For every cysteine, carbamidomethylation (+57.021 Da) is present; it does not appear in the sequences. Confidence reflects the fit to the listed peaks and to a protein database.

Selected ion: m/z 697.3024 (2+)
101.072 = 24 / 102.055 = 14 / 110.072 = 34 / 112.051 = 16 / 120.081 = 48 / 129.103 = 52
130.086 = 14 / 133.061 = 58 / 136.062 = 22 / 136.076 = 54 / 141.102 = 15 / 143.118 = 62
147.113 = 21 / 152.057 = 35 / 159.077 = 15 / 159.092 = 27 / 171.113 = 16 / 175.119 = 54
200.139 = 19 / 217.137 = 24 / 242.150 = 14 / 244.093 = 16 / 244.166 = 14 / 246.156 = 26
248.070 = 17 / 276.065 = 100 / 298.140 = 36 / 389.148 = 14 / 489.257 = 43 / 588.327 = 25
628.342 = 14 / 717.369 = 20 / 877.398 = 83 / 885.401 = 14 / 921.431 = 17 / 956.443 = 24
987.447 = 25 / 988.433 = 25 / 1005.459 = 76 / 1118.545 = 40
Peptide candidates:
- DCIQCEVGWAR, 0.99
PTMs: only the fixed ones | Elemental formula: C57H88N18O19S2 | Explained intensity: 49% | Bond coverage: 8 of 10 | Protein: Protein disulfide isomerase Creld2 (Creld2, Q9CYA0) | Taxon: Mus musculus | Measured neutral mass: 1392.590 Da
Marked peaks:
101.072 = 24 [imm(Q)] / 102.055 = 14 [imm(E)] / 110.072 = 34 [unknown] / 112.051 = 16 [unknown] / 120.081 = 48 [unknown] / 129.103 = 52 [unknown]
130.086 = 14 [unknown] / 133.061 = 58 [unknown] / 136.062 = 22 [unknown] / 136.076 = 54 [unknown] / 141.102 = 15 [unknown] / 143.118 = 62 [unknown]
147.113 = 21 [unknown] / 152.057 = 35 [unknown] / 159.077 = 15 [unknown] / 159.092 = 27 [imm(W)] / 171.113 = 16 [unknown] / 175.119 = 54 [y1]
200.139 = 19 [unknown] / 217.137 = 24 [unknown] / 242.150 = 14 [internal IQ] / 244.093 = 16 [unknown] / 244.166 = 14 [unknown] / 246.156 = 26 [y2]
248.070 = 17 [a2] / 276.065 = 100 [b2] / 298.140 = 36 [unknown] / 389.148 = 14 [b3] / 489.257 = 43 [y4] / 588.327 = 25 [y5]
628.342 = 14 [unknown] / 717.369 = 20 [y6] / 877.398 = 83 [y7] / 885.401 = 14 [unknown] / 921.431 = 17 [unknown] / 956.443 = 24 [unknown]
987.447 = 25 [y8-H2O] / 988.433 = 25 [y8-NH3] / 1005.459 = 76 [y8] / 1118.545 = 40 [y9]

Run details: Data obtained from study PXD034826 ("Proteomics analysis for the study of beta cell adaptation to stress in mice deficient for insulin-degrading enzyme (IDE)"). The analysed material came from Mus musculus. Experimental condition: strain: NOD; material: pancreatic islets. Cleaved with trypsin. Acquisition was done on timsTOF. Multiply charged fragments may be listed at their singly charged m/z, since the data were charge-deconvoluted.